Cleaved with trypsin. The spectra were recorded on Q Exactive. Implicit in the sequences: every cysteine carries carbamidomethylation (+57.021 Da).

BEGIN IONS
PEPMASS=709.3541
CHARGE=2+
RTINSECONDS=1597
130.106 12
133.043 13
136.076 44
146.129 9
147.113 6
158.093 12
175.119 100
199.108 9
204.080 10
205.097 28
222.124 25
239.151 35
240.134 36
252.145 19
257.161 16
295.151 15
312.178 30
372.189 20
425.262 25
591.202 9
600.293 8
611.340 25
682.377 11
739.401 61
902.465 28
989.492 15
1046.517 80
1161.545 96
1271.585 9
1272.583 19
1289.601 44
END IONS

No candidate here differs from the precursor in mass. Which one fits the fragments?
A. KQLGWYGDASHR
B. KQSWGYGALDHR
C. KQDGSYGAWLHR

The answer is C, KQDGSYGAWLHR.

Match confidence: firm
Labelled peaks:
175.119 → y1
312.178 → y2
425.262 → y3
611.340 → y4
682.377 → y5
739.401 → y6
902.465 → y7
989.492 → y8
1046.517 → y9
1161.545 → y10
1289.601 → y11
257.161 → b2
372.189 → b3
158.093 → y1-NH3
295.151 → y2-NH3
1271.585 → y11-H2O
1272.583 → y11-NH3
239.151 → b2-H2O
240.134 → b2-NH3
136.076 → Y immonium